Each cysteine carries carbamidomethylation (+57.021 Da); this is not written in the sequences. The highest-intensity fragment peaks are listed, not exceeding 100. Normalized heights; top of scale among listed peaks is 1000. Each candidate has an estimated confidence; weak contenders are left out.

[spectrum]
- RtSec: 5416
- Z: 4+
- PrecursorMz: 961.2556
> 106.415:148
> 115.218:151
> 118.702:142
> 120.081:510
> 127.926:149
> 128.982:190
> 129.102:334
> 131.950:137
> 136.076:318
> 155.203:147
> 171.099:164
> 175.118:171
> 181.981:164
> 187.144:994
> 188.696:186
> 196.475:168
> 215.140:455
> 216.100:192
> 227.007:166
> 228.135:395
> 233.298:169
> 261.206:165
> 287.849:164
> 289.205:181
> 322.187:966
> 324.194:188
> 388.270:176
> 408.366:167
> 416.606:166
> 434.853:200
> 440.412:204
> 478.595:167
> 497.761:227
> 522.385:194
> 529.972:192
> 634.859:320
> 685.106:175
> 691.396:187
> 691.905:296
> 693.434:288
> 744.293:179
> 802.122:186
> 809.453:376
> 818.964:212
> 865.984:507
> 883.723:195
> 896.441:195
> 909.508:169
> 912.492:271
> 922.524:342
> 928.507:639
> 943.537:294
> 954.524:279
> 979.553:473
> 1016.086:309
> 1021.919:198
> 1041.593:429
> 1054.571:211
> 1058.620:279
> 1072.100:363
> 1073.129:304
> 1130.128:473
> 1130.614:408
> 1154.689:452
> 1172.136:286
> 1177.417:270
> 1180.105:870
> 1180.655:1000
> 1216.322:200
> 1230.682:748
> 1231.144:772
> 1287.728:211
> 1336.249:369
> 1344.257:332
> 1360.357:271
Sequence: TIDDLKNQILNLTTDNANILLQIDNARLAADDFR at M+1, probability 0.25 / TIDDLKNQILNLTTDN(deam)ANILLQIDNARLAADDFR, probability 0.10 / TIDDLKNQILNLTTDNAN(deam)ILLQIDNARLAADDFR, probability 0.10 / TIDDLKNQILN(deam)LTTDNANILLQIDNARLAADDFR, probability 0.05
Identified fragments (first sequence):
ion	m/z
Imm-F	120.081
y1	175.118
a2	187.144
b2	215.140
y2	322.187
b12++	691.396
y21++	1180.105

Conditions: Organism(s): Homo sapiens. Proteins were digested with trypsin. The method of fragmentation was HCD.